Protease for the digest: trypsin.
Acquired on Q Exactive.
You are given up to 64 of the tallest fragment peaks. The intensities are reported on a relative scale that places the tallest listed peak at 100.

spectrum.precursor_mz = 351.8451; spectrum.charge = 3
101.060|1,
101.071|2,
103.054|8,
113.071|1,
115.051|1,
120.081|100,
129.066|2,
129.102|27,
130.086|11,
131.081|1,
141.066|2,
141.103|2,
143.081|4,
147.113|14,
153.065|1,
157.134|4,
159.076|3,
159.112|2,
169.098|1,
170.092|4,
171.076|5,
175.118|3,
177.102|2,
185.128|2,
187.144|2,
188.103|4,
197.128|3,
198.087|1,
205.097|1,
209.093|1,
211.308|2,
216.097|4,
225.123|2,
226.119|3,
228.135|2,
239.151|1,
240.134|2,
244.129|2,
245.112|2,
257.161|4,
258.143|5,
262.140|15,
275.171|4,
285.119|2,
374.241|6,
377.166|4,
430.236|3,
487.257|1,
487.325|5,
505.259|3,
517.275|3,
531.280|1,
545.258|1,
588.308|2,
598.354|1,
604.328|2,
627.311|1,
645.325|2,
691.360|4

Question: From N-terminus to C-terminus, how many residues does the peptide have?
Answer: 10 residues long.

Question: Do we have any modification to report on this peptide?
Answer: No, none to report.

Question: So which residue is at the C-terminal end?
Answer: K = lysine.

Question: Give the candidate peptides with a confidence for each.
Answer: FGGTSVKDDK
ID confidence: 99%

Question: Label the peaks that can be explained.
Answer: 115.051 int GG, 120.081 immonium F, 129.102 y1-H2O+, 130.086 y1-NH3+, 131.081 int GT-CO, 141.066 int GT-H2O, 147.113 y1+, 159.076 int GT, 177.102 a2+, 198.087 int GGT-H2O, 205.097 b2+, 216.097 int GGT, 244.129 y2-H2O+, 245.112 y2-NH3+, 262.140 y2+, 377.166 y3+, 505.259 y4+, 604.328 y5+, 691.360 y6+

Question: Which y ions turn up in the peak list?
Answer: y1, y2, y3, y4, y5 and y6.

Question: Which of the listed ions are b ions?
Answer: b2.

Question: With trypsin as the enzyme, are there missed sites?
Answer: Cleavage was missed after K7, for a total of 1.